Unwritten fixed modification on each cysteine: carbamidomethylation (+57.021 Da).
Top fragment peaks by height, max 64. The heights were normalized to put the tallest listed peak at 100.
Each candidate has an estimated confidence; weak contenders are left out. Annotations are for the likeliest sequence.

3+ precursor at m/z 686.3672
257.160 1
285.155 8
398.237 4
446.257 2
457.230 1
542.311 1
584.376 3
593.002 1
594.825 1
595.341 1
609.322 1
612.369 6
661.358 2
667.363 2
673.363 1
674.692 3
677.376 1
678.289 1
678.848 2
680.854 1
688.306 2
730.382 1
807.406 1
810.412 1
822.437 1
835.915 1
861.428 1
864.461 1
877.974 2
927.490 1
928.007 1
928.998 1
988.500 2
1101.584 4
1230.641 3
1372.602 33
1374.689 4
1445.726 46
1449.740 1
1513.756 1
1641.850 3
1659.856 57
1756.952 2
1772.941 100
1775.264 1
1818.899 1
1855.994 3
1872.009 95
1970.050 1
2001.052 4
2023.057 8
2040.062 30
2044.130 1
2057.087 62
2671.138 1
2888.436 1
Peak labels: 446.257: y4; 609.322: y5 +Y; 988.500: y8 +HEL; 1101.584: y9 +L; 1230.641: y10 +E; 1445.726: y12 +SQ; 1659.856: y13 +K(+86.04); 1772.941: y14 +L; 1872.009: y15 +V; 667.363: y16^3 +Q; 285.155: b3 +GQV; 398.237: b4 +L; 612.369: b5 +K(+86.04); 1641.850: y13-H2O; 877.974: y14-H2O^2; 927.490: y15-H2O^2; 928.007: y15-NH3^2; 595.341: b5-NH3; 594.825: b10-H2O^2; 257.160: a3; 584.376: a5; 2057.087: precursor
Possible sequences: {"GQVLK(+86.04)SQELHELYEGLK": "strong, 90%"}
Formula: C92H149N23O30
Precursor mass error: -2.1 ppm
Intensity explained: 77%
Backbone bonds with an ion: 10 of 16
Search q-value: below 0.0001
From protein: Pyridoxal kinase (Pdxk, Q8K183)
Location: 54-70
Protein's organism: Mus musculus
Neutral mass: 2056.080 Da
Order not fixed by the main ion series: S6-Q7, H10-L12, E14-K17

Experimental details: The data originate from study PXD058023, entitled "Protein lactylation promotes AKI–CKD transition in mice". Taxonomy: Mus musculus. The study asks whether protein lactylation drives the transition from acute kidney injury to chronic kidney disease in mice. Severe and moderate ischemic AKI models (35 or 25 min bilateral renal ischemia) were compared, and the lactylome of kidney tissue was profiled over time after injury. Conditions of this sample: material: kidney. The proteins had been digested by trypsin. Note that the instrument was timsTOF Pro. The peak lists were processed by MaxQuant, which moves fragments of known charge to their 1+ m/z.